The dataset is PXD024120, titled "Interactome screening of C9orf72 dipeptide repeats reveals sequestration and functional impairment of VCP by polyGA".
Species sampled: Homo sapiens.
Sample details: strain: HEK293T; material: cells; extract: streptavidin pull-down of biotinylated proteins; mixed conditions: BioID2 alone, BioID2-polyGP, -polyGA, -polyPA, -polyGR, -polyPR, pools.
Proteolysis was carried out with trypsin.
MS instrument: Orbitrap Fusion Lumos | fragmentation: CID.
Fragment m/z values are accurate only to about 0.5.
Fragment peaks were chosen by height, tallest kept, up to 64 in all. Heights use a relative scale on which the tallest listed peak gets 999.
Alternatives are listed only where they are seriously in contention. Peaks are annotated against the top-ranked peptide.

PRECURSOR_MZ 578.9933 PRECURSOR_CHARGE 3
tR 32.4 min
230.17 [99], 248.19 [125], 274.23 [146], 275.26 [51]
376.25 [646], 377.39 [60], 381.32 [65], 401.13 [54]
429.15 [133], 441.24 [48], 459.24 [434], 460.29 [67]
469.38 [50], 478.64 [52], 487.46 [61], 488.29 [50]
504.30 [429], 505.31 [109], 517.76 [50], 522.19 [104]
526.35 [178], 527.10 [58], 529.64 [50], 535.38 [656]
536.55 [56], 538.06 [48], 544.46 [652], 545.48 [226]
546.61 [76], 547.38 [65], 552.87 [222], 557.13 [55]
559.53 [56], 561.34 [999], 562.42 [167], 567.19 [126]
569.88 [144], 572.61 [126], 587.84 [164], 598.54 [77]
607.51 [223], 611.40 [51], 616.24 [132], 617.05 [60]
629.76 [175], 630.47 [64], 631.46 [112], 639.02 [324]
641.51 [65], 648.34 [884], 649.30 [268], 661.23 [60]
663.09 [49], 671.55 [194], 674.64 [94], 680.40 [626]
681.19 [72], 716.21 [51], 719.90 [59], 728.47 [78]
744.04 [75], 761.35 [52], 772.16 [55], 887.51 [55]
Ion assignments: 376.25 [y1 +K[TMT6plex]], 504.30 [y2 +Q], 561.34 [y3 +G], 648.34 [y4 +S], 761.35 [y5 +L], 639.02 [y10^2], 459.24 [b2 +TK[TMT6plex]], 230.17 [b2^2], 887.51 [b6], 544.46 [b8^2 +SL], 587.84 [b9^2 +S], 616.24 [b10^2 +G], 680.40 [b11^2 +Q], 629.76 [y10-H2O^2], 441.24 [b2-H2O], 535.38 [b8-H2O^2], 607.51 [b10-H2O^2], 671.55 [b11-H2O^2], 377.39 [y1 isotope], 460.29 [b2 isotope], 505.31 [y2 isotope], 562.42 [y3 isotope], 649.30 [y4 isotope]
Best candidate: TK[TMT6plex]PSEDSLSGQK[TMT6plex] (prob. 99%)
Modifications: a TMT 6/10/11-plex tag on K2 and a TMT 6/10/11-plex tag on K12 | Monoisotopic mass: 1733.9565 Da | Precursor error: +0.9 ppm | Matched intensity: 68% | Bond coverage: 7 of 11 | Protein match: RNA-binding protein FXR2 (FXR2, P51116) | Location: 631-642 | Precursor neutral mass: 1733.958 Da | Order not shown by the fragments: T1-K2, P3-D6